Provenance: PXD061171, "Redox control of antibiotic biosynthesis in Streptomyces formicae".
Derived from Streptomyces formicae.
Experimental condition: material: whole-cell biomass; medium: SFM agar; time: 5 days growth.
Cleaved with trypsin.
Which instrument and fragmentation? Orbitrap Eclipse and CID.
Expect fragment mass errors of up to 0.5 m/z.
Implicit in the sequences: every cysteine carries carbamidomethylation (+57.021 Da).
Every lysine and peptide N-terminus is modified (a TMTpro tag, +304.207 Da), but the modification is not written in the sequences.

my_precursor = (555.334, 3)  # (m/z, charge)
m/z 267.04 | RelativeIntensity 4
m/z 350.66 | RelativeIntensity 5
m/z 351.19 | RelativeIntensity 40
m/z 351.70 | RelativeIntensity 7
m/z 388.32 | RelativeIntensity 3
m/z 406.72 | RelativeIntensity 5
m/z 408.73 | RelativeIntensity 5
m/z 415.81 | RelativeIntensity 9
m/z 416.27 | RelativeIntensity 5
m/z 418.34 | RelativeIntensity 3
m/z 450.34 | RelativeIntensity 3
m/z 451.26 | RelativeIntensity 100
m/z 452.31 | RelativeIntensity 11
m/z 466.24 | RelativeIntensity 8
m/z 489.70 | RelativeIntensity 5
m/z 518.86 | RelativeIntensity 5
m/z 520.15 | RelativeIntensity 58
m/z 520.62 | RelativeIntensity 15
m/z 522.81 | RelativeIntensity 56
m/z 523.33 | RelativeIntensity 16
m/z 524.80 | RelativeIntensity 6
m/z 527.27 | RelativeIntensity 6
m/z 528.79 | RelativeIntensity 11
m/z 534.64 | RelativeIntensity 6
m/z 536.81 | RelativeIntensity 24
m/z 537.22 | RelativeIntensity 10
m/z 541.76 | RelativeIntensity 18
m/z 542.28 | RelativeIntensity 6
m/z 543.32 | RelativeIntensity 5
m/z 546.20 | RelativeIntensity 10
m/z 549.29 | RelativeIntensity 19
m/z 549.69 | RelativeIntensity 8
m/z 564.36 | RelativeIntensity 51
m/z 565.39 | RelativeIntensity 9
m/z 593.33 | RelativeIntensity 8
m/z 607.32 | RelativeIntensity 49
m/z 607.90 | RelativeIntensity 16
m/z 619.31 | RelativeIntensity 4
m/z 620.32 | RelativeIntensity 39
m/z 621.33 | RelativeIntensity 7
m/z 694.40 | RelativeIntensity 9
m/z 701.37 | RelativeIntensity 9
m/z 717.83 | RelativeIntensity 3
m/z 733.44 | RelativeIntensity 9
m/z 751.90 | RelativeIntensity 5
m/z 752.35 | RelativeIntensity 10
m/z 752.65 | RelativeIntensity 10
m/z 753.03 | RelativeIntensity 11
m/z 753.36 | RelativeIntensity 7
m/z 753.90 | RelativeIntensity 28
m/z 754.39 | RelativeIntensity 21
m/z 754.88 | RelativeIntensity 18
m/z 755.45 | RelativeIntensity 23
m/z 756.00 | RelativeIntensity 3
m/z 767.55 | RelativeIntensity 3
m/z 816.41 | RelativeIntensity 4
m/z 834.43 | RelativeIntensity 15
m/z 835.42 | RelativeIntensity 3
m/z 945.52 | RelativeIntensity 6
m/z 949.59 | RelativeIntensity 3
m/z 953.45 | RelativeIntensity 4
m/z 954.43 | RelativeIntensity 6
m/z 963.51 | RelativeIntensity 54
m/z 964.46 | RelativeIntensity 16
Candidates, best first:
1. ISDLTEHLK (confidence 0.99)
Monoisotopic mass: 1662.9802 Da; Explained intensity: 57%; Cleavages seen: 7 of 8; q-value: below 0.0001; Protein match: Small ribosomal subunit protein uS15 (rpsO, A0ABY3WJI7); Protein positions: 36-44; Precursor neutral mass: 1662.980 Da
Peak assignments:
451.26	y_1
564.36	y_2
701.37	y_3
351.19	y_3++
415.81	y_4++
466.24	y_5++
522.81	y_6++
418.34	b_1
620.32	b_3
733.44	b_4
834.43	b_5
963.51	b_6
607.32	b_8++
816.41	b_5-H2O
408.73	b_5-H2O++
945.52	b_6-H2O
541.76	b_7-H2O++
549.29	p-H2O+++
452.31	y_1 isotope
565.39	y_2 isotope
621.33	b_3 isotope
835.42	b_5 isotope
964.46	b_6 isotope